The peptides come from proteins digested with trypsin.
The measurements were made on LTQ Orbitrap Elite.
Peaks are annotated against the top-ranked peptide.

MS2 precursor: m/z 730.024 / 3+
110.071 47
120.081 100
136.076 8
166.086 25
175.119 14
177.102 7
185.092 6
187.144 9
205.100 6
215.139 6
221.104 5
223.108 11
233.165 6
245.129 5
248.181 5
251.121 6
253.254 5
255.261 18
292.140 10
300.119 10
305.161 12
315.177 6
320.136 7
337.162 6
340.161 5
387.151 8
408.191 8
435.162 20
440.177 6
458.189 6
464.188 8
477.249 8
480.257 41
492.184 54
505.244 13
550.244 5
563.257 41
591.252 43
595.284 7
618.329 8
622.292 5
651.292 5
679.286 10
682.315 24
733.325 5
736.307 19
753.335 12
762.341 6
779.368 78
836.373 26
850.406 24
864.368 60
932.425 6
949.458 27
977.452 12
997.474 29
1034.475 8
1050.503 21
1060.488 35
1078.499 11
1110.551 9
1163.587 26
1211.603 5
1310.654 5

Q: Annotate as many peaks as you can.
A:
175.119	y1 +R
480.257	y4 +SAF
595.284	y5 +D
682.315	y6 +S
779.368	y7 +P
850.406	y8 +A
997.474	y9 +F
1110.551	y10 +L
1211.603	y11 +T
550.244	b4
679.286	b5 +E
736.307	b6 +G
864.368	b7 +Q
977.452	b8 +L
1078.499	b9 +T
305.161	y2-NH3
762.341	y7-NH3
1060.488	b9-H2O
251.121	a2
651.292	a5
836.373	a7
949.458	a8
1050.503	a9
185.092	internal-PS
187.144	internal-LT-CO
215.139	internal-LT
300.119	internal-PSD
387.151	internal-PSDS
458.189	internal-PSDSA
120.081	imm(F)

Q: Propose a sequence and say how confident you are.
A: MFRDEGQLTLFAPSDSAFR
Posterior probability: 99%
Competing matches: n/a

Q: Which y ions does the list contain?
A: y1, y4, y5, y6, y7, y8, y9, y10 and y11.

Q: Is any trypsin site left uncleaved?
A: The number of missed sites is 1: after R3.

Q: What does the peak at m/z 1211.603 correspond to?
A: That's y11 at m/z 1211.603, in other words the last 11 residues (TLFAPSDSAFR), charge 1+.

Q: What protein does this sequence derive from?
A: Transforming growth factor-beta-induced protein (MGAL_10B071309, A0A8B6C1U1), residues 366 to 384.